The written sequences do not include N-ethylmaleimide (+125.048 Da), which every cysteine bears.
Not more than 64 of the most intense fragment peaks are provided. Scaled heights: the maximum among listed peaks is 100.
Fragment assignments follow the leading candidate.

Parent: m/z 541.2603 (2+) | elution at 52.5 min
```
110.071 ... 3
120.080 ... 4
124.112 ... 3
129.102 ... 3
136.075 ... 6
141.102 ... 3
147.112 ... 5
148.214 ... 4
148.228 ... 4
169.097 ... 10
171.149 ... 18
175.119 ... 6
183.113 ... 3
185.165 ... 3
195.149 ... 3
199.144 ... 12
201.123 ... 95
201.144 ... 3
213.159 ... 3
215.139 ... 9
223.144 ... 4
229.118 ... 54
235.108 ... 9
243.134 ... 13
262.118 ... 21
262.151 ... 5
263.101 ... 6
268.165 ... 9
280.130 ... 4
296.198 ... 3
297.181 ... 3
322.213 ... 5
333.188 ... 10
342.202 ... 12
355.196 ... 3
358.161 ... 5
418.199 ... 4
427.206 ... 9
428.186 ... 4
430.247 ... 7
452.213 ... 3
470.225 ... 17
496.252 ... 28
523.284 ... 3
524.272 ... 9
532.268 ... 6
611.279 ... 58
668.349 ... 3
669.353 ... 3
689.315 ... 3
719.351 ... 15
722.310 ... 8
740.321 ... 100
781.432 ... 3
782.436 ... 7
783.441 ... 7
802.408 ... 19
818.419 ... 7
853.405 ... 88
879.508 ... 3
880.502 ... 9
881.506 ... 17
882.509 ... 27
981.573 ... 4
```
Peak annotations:
y1 +R 175.119
y2 +S 262.151
y3 +A 333.188
y4 +Y 496.252
y5 +D 611.279
y6 +E 740.321
y7 +L 853.405
y7²⁺ 427.206
b2 +DL 229.118
b3 +L 342.202
y6-H2O 722.310
y7-H2O²⁺ 418.199
a2 201.123
int. LE-CO 215.139
int. YA 235.108
int. LE 243.134
int. LED 358.161
Imm-Y 136.075
Putative peptide: DLLEDYASR
Conf.: 99%
Modified residues: none
Elemental formula: C46H72N12O18
Bond coverage: 7 of 8
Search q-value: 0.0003
Observed mass: 1080.506 Da

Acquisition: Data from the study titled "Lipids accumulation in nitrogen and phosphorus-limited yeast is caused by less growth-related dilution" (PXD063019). Organisms in this study: Yarrowia lipolytica and Rhodotorula toruloides. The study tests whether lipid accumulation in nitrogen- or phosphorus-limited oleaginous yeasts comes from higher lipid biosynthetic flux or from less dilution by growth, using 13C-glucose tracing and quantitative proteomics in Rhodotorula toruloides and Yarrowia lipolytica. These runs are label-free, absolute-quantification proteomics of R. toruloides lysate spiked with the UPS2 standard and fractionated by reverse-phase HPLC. Proteins were proteolysed with trypsin. Frag. method: HCD.